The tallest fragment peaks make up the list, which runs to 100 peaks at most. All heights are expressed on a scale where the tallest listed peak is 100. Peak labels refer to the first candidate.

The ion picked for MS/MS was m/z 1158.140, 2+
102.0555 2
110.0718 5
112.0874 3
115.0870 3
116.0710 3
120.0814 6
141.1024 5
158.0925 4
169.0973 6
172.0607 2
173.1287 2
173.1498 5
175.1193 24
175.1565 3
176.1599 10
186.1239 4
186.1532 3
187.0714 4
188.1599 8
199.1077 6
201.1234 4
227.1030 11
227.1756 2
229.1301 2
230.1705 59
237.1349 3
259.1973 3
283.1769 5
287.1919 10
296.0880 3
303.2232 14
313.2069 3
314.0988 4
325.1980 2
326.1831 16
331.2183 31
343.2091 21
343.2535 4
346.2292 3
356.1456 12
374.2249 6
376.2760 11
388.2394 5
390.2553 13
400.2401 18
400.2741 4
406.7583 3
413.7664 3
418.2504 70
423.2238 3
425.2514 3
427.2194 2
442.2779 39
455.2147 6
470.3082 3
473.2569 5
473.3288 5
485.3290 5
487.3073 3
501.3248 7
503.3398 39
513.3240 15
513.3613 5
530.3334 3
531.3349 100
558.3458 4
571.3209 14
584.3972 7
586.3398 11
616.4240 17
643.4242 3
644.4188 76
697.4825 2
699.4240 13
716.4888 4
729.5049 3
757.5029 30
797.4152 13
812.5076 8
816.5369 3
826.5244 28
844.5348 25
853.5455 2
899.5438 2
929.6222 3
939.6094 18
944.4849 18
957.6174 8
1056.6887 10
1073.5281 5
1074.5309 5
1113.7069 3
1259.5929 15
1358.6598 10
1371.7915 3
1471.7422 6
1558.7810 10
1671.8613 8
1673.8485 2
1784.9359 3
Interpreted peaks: 175.1193 = y1 +R, 343.2091 = y3 +PA, 442.2779 = y4 +V, 571.3209 = y5 +E, 797.4152 = y7 +PE, 944.4849 = y8 +F, 1073.5281 = y9 +E, 1259.5929 = y11 +GE, 1358.6598 = y12 +V, 1471.7422 = y13 +L, 1558.7810 = y14 +S, 1671.8613 = y15 +L, 1784.9359 = y16 +I, 331.2183 = b1 +(tmt)-T, 418.2504 = b2 +S, 531.3349 = b3 +L, 644.4188 = b4 +I, 757.5029 = b5 +L, 844.5348 = b6 +S, 957.6174 = b7 +L, 1056.6887 = b8 +V, 1113.7069 = b9 +G, 1371.7915 = b11 +EE, 158.0925 = y1-NH3, 229.1301 = y2-NH3, 325.1980 = y3-H2O, 326.1831 = y3-NH3, 425.2514 = y4-NH3, 400.2401 = b2-H2O, 513.3240 = b3-H2O, 826.5244 = b6-H2O, 939.6094 = b7-H2O, 303.2232 = a1, 390.2553 = a2, 503.3398 = a3, 616.4240 = a4, 729.5049 = a5, 816.5369 = a6, 929.6222 = a7, 141.1024 = PA-CO internal, 169.0973 = PA internal, 173.1287 = SL-CO internal, 187.0714 = GE internal, 199.1077 = PE-CO internal, 201.1234 = SL internal, 227.1030 = PE internal, 227.1756 = LI internal, 356.1456 = PEE internal, 455.2147 = PEEV internal, 102.0555 = imm E, 112.0874 = imm R-NH3, 120.0814 = imm F, 230.1705 = cleaved tag, 1074.5309 = y9 M+1
Leading candidate: (tmt)-TSLILSLVGEEFPEEVPAR
Confidence: confident
Matched intensity: 80%; Taxon: Mus musculus; Residues the ladder does not order: P13-E14, P17-A18

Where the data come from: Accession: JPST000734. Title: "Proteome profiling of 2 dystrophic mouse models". Sampled organism(s): Mus musculus. Sample conditions: strain: C57BL/6 background; material: tibialis anterior muscle; health: mixed: healthy and Duchenne muscular dystrophy models; time: 80 weeks of age; multiplexed genotypes: wild type, mdx, mdx52 (3 mice each); fraction: IEF fraction 28. The digesting enzyme was trypsin. Acquisition: HCD on Q Exactive.